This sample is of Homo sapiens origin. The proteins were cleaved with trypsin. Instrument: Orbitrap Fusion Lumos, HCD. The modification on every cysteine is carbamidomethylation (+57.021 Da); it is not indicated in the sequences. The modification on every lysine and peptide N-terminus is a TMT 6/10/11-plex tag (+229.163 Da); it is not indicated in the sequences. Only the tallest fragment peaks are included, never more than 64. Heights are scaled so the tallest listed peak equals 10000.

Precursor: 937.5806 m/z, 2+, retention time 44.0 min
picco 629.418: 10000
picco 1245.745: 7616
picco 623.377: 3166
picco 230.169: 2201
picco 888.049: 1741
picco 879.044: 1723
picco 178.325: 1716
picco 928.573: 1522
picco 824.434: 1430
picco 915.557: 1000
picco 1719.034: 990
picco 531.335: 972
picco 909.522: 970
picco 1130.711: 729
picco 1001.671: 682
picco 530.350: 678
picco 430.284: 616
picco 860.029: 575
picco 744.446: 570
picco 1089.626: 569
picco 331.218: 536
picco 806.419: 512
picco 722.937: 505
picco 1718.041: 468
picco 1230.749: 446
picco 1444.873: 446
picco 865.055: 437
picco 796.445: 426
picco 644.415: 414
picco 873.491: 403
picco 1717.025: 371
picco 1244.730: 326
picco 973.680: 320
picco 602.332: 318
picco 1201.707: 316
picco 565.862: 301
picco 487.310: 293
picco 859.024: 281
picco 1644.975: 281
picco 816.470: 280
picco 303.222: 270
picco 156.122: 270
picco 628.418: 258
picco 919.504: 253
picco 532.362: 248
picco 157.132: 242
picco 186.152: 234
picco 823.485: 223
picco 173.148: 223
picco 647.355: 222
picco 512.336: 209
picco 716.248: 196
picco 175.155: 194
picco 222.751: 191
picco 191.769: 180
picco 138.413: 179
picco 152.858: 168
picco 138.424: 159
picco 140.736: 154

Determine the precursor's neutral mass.
Using (m/z − 1.00728) × 2, the mass is 1873.147 Da.

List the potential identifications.
1) TVTLKEDPGKV (very strong)

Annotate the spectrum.
* 532.36 = y3
* 629.42 = y4
* 744.45 = y5
* 873.49 = y6
* 1230.75 = y7
* 1444.87 = y9
* 722.94 = y9^2
* 331.22 = b1
* 430.28 = b2
* 531.34 = b3
* 644.42 = b4
* 1001.67 = b5
* 1130.71 = b6
* 565.86 = b6^2
* 1245.75 = b7
* 623.38 = b7^2
* 879.04 = b10^2
* 303.22 = a1
* 973.68 = a5
* 928.57 = prec-H2O^2
* 487.31 = int KE
* 512.34 = int PGK
* 602.33 = int KED
* 230.17 = whole tag